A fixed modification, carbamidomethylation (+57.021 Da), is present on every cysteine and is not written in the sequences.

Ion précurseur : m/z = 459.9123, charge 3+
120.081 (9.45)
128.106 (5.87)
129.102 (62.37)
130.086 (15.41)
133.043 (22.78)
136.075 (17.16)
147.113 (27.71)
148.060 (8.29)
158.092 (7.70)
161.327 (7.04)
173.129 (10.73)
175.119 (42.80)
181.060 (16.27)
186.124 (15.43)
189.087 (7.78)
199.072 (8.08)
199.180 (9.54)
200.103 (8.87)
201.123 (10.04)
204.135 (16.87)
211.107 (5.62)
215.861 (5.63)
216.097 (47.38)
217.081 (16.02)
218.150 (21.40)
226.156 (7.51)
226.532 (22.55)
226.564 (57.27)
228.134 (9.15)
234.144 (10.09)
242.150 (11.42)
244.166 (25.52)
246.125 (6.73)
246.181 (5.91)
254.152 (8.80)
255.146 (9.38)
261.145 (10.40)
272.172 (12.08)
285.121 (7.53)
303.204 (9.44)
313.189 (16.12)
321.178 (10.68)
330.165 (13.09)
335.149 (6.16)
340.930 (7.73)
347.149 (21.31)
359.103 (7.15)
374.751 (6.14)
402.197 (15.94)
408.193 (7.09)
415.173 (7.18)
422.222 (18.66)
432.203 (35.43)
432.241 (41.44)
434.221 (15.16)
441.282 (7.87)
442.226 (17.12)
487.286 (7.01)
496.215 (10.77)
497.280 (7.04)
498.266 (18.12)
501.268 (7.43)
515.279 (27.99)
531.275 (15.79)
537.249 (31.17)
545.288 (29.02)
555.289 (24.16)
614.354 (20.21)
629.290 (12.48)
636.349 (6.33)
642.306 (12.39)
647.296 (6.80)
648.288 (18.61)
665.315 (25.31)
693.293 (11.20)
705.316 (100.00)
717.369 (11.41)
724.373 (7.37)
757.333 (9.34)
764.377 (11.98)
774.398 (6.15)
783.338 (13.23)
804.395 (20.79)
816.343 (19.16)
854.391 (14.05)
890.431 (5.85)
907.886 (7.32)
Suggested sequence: GKSEIVVQDTSSK (0.99)
Precursor error: +0.3 ppm; Neutral mass: 1376.715 Da; Residues whose order the peaks leave open: G1-K2, S3-E4
Peak identities: y1 (147.113) | y2 (234.144) | y3 (321.178) | y4 (422.222) | y5 (537.249) | y6 (665.315) | y7 (764.377) | b2 (186.124) | b4 (402.197) | b5 (515.279) | b6 (614.354) | y1-H2O (129.102) | y1-NH3 (130.086) | y6-H2O (647.296) | y6-NH3 (648.288) | b3-H2O (255.146) | b5-H2O (497.280) | a5 (487.286)

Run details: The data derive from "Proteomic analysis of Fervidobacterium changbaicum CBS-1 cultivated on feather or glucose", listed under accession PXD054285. Taxonomy: Fervidobacterium changbaicum. Sample conditions: strain: CBS-1; genome: CP026721. enzyme=trypsin. Spectrometer: Orbitrap Exploris 480.